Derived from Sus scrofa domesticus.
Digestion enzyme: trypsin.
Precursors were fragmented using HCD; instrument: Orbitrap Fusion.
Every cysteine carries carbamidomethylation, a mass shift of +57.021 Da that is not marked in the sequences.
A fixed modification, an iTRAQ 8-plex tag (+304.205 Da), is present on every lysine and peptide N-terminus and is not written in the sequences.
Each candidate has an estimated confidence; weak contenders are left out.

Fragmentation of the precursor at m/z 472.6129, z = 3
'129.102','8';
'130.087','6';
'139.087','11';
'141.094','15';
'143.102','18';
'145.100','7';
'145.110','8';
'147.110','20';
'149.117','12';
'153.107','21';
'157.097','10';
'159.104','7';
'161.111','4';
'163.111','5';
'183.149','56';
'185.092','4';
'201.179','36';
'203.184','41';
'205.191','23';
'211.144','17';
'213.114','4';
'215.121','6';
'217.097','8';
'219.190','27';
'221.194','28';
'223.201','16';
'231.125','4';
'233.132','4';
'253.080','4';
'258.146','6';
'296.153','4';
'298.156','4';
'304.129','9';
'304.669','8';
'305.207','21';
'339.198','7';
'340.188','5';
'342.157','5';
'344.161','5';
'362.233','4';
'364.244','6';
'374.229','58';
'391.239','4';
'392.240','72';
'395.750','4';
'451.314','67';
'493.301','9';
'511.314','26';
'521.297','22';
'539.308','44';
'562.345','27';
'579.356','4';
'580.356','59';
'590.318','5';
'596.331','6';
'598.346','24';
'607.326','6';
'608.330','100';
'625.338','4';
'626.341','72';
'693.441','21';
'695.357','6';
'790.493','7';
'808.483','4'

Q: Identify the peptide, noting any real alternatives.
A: SFSPLEK
ID confidence: 0.99

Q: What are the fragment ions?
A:
- SP-CO internal, 157.10
- PL-CO internal, 183.15
- SP internal, 185.09
- PL internal, 211.14
- a1, 364.24
- b1, 392.24
- y4(2+), 395.75
- y1, 451.31
- a2, 511.31
- b2-H2O, 521.30
- b2, 539.31
- y2-H2O, 562.35
- y2, 580.36
- a3, 598.35
- b3-H2O, 608.33
- b3, 626.34
- y3, 693.44
- y4, 790.49

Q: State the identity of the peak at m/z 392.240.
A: The peak at m/z 392.240 is b1: the first residue (S), charge 1+.

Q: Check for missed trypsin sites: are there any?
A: It has none.

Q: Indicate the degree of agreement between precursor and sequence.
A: Referenced to the computed m/z of 472.6167, the error is -7.9 ppm.

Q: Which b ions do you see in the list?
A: b1, b2 and b3.